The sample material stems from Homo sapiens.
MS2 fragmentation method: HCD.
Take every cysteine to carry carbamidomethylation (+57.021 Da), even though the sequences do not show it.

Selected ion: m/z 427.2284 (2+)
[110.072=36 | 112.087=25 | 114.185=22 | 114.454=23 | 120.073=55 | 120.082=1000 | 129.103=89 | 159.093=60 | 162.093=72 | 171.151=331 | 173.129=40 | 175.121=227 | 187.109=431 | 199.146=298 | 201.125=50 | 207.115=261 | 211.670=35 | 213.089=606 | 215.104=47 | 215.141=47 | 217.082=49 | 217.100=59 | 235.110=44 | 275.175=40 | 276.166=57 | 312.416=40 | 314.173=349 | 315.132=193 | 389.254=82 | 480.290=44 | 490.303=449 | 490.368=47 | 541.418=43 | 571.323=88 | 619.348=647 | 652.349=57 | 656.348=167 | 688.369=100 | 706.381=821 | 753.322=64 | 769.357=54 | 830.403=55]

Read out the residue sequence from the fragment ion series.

In neutral form, the 2+ precursor at m/z 427.2284 has a mass of 852.442 Da.

y series, read from the C-terminus, starting from water plus a proton (19.018):
y1 175.121: +156.103 = R
y2 276.166: +101.045 = T
y3 389.254: +113.088 = L/I
y4 490.303: +101.049 = T
y5 619.348: +129.045 = E
y6 706.381: +87.033 = S
From the end of the y ladder to the whole peptide (MH+): 147.07 = F

The matched peptide is FSETLTR, calculated mass 852.434 Da. Telling L from I takes more than these masses.

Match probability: 99%
Peak labels: 112.087 = imm. R-NH3; 120.082 = imm. F; 175.121 = y1+; 207.115 = a2+; 215.141 = int. TL; 217.082 = int. SE; 217.100 = b2-H2O+; 235.110 = b2+; 276.166 = y2+; 389.254 = y3+; 490.303 = y4+; 619.348 = y5+; 688.369 = y6-H2O+; 706.381 = y6+